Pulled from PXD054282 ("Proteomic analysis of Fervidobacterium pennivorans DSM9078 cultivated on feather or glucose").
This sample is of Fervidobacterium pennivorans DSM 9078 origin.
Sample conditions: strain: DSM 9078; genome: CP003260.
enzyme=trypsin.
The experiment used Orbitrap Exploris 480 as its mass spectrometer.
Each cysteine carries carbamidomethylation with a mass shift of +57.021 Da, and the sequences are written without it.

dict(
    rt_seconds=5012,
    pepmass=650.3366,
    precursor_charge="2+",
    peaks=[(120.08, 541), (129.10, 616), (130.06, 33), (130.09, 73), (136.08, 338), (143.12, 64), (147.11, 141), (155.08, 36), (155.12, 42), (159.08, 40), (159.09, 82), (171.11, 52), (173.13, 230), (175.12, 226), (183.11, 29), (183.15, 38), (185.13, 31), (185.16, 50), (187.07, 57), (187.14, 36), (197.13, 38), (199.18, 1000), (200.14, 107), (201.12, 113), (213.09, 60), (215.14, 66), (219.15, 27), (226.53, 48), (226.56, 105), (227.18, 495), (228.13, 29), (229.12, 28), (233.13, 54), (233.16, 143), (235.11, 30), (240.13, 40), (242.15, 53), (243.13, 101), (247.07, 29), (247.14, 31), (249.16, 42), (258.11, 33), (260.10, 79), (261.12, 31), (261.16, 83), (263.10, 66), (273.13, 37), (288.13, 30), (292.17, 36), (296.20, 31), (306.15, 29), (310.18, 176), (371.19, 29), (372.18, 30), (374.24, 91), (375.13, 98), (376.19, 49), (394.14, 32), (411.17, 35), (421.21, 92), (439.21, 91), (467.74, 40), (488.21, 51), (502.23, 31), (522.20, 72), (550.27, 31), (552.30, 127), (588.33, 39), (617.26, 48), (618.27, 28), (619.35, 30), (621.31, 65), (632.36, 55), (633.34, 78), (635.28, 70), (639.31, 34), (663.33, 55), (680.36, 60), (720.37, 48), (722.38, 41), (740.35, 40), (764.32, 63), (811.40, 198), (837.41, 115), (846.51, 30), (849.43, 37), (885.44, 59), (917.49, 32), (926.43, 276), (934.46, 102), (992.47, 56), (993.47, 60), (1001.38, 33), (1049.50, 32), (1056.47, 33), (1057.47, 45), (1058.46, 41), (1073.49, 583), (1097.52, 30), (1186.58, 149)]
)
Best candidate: ILFDMQLEYK
Certainty: almost certain
Modified residues: none | Precursor mass error: +0.5 ppm | Explained intensity: 64% | Bond coverage: 9 of 9 | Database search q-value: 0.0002 | Source protein: Glycosyl hydrolase-like 10 domain-containing protein (Ferpe_1019, H9UC85) | Location: 585-594 | Order taken from the database: none
Identified fragments: 147.11 y1; 310.18 y2; 439.21 y3; 552.30 y4; 680.36 y5; 811.40 y6; 926.43 y7; 1073.49 y8; 1186.58 y9; 227.18 b2; 374.24 b3; 129.10 y1-18; 130.09 y1-17; 292.17 y2-18; 421.21 y3-18; 663.33 y5-17; 1056.47 y8-17; 199.18 a2; 215.14 int(LE-28); 233.16 int(LF-28); 235.11 int(FD-28); 242.15 int(QL); 243.13 int(LE); 247.07 int(DM); 260.10 int(MQ); 261.16 int(LF); 263.10 int(FD); 371.19 int(QLE); 375.13 int(DMQ); 376.19 int(LFD); 394.14 int(FDM); 488.21 int(DMQL); 502.23 int(MQLE); 522.20 int(FDMQ); 120.08 immonium F; 136.08 immonium Y